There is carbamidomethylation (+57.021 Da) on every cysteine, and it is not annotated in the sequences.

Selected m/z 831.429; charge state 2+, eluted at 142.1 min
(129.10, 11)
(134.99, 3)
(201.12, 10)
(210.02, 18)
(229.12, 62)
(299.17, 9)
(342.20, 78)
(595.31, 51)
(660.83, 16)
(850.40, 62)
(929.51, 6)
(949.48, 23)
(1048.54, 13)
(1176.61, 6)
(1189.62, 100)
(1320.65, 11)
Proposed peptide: DLLMPYSEEARPLK, 90%
Intensity explained: 68% | Backbone bonds with an ion: 3 of 13 | Precursor neutral mass: 1660.843 Da
Annotated peaks: 129.10 y_1-H2O; 201.12 a_2; 229.12 b_2; 342.20 b_3; 595.31 y_10++; 660.83 y_11++; 1189.62 y_10

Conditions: Sample: Pseudomonas putida KT2440. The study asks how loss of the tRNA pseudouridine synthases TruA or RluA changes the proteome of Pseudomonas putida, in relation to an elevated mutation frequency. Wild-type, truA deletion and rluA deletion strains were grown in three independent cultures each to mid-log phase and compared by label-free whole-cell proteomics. Sample conditions: strain: PaW85 (KT2440 isogenic); material: whole cells; genotype: wild type; medium: M9 glucose + casamino acids; time: mid-log phase. The peptides come from proteins digested with trypsin. Acquisition was done on LTQ Orbitrap XL.